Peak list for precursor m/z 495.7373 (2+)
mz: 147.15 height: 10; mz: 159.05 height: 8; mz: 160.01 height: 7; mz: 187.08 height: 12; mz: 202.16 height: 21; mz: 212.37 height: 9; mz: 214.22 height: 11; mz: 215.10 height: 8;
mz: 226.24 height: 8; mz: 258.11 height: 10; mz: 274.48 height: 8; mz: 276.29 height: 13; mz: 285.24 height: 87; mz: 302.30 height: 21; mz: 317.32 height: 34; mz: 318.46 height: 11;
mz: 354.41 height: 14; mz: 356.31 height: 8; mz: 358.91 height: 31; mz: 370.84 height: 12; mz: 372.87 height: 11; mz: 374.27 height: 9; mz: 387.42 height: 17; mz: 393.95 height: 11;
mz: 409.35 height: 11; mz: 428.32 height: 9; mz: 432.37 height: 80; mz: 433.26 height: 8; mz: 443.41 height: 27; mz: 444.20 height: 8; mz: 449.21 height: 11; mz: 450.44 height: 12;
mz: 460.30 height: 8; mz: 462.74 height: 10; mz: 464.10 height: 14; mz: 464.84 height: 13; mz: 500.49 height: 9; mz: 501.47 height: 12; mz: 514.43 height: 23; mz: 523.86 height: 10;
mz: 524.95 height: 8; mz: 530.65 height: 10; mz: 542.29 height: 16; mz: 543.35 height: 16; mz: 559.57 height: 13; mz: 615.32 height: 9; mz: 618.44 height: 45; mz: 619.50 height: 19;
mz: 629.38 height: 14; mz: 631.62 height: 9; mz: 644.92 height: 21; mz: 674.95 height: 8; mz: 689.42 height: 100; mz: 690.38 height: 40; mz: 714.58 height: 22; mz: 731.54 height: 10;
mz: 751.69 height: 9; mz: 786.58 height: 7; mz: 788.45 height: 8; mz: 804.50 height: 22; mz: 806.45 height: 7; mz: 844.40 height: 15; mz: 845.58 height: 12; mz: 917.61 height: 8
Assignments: y1 = 147.15, y3 = 317.32, y4 = 432.37, y5 = 618.44, y6 = 689.42, y7 = 804.50, b2 = 302.30, b7 = 844.40, y7-H2O = 786.58, b3-NH3 = 356.31, y4 13C = 433.26, y5 13C = 619.50, y6 13C = 690.38
Hits:
#1 WDAWN(+0.98)GLK [confident]
Modifications: deamidation on N5
Formula: C47H63N11O13
Theoretical neutral mass: 989.4607 Da
Mass error: -0.6 ppm
Cleavages seen: 6 of 7
Neutral mass: 989.460 Da
Order taken from the database: G6-L7

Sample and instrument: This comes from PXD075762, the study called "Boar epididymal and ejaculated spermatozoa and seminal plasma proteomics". The sample derives from Sus scrofa domesticus. The sample: strain: Pietrain; material: epididymal spermatozoa; health: mature fertile; fraction: gel band 19; extract: SDS extraction, SDS-PAGE in-gel tryptic digest. Proteins were subjected to digestion with trypsin. Spectra from LTQ Orbitrap Velos, fragmentation method CID. The fragment scans are low resolution (about ±0.5 m/z).